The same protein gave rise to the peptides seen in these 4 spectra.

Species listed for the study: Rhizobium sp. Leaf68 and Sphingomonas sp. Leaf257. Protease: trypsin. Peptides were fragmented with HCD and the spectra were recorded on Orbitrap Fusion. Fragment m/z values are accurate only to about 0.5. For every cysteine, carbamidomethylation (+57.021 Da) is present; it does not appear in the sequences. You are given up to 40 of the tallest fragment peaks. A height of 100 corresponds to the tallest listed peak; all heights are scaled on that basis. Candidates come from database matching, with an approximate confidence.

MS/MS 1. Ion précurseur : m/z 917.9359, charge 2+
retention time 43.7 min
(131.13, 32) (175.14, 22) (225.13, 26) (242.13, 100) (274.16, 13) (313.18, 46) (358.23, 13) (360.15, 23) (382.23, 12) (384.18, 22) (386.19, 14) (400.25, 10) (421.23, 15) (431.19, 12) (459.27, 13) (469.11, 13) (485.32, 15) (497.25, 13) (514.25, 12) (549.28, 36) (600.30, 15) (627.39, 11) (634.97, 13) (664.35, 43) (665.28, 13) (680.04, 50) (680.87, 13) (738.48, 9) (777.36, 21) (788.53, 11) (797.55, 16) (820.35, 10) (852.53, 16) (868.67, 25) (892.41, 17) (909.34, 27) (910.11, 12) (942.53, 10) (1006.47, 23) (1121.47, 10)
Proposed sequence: IQASGGLSDNDIDQM[Oxidation]VR
Certainty: confident
Peak labels: {"b2": 242.13, "b3": 313.18, "y5": 664.35, "y4": 549.28, "b2-NH3": 225.13, "y8": 1006.47, "y1": 175.14, "y6": 777.36, "y7": 892.41, "y15^2": 797.55, "y16-H2O^2": 852.53, "y3": 421.23, "y2": 274.16, "b6-NH3": 497.25, "y5 iso1": 665.28, "b6": 514.25, "b4-H2O": 382.23, "y15-H2O^2": 788.53, "b7": 627.39, "b4": 400.25, "y9": 1121.47}

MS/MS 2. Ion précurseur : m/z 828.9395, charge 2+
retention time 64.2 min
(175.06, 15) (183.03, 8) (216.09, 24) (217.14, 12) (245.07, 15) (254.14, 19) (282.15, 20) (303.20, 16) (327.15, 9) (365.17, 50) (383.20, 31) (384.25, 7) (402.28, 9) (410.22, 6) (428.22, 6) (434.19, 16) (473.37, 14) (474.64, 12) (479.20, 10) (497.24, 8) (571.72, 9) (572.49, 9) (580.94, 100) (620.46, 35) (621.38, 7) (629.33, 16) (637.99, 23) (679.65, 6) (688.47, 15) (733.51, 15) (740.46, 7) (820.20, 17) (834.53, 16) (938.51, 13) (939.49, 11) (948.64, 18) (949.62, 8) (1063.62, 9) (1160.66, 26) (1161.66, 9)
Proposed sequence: [Gln->pyro-Glu]-QAVTNPDNTIFAVKR
Certainty: confident
Peak labels: {"y10^2": 580.94, "b4-H2O": 365.17, "y5": 620.46, "b4": 383.20, "y10": 1160.66, "y11^2": 637.99, "b3": 282.15, "a3": 254.14, "y8": 948.64, "parent-H2O^2": 820.20, "y7": 834.53, "y2": 303.20, "y12^2": 688.47, "y6": 733.51, "y1": 175.06, "y4": 473.37, "b5-H2O": 479.20, "y10 iso1": 1161.66, "y9": 1063.62, "y3": 402.28, "b5": 497.24, "b2": 183.03, "y8 iso1": 949.62, "y5 iso1": 621.38, "y12-H2O^2": 679.65}

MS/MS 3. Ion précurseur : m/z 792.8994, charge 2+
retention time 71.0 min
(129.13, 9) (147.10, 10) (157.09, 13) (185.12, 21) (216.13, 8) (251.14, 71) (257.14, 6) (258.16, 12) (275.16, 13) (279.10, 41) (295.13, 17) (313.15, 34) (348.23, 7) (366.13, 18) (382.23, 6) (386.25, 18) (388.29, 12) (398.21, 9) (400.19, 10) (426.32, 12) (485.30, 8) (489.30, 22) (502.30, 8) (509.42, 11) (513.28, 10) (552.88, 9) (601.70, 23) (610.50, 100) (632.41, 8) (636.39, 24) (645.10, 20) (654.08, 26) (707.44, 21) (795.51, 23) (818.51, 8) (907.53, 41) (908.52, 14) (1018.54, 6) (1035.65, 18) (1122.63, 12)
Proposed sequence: DYSPSQISAFTLQK
Certainty: confident
Peak labels: {"y11^2": 610.50, "a2": 251.14, "b2": 279.10, "y8": 907.53, "y12^2": 654.08, "y5": 636.39, "y4": 489.30, "y6": 707.44, "y9": 1035.65, "b3": 366.13, "y8 iso1": 908.52, "y2": 275.16, "y10": 1122.63, "y2-NH3": 258.16, "y3": 388.29, "y9-H2O^2": 509.42, "y1": 147.10, "y7^2": 398.21, "y1-H2O": 129.13, "y10-H2O^2": 552.88, "b3-H2O": 348.23, "y2-H2O": 257.14, "y9-NH3": 1018.54}

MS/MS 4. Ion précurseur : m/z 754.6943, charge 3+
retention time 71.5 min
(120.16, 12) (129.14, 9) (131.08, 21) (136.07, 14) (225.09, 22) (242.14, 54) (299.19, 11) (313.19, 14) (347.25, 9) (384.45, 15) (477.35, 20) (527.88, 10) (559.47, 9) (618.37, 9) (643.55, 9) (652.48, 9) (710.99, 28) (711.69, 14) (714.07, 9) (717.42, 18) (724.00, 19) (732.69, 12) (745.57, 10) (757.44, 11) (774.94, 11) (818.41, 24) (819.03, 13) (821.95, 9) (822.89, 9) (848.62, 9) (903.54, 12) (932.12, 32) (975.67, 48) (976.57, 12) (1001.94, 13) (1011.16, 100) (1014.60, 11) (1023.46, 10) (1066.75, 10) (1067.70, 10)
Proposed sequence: IQASGGLSDNDIDQMVRDAEK
Certainty: confident
Peak labels: {"y19^2": 1011.16, "b2": 242.14, "y18^2": 975.67, "y17^2": 932.12, "y14^2": 818.41, "b2-NH3": 225.09, "y6 or y12^2": 717.42, "b3": 313.19, "y16^2": 903.54, "y13^2": 774.94, "y7": 848.62, "y5": 618.37, "y3": 347.25, "y1-H2O": 129.14}

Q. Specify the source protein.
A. Chaperone protein DnaK (dnaK, A0A7Y7QSV5, Sphingomonas sanguinis).

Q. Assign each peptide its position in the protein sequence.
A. QAVTNPDNTIFAVKR (57-71), DYSPSQISAFTLQK (109-122), IQASGGLSDNDIDQMVR (496-512), IQASGGLSDNDIDQMVRDAEK (496-516).

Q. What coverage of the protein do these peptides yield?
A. 8% coverage, from 50 of 632 residues.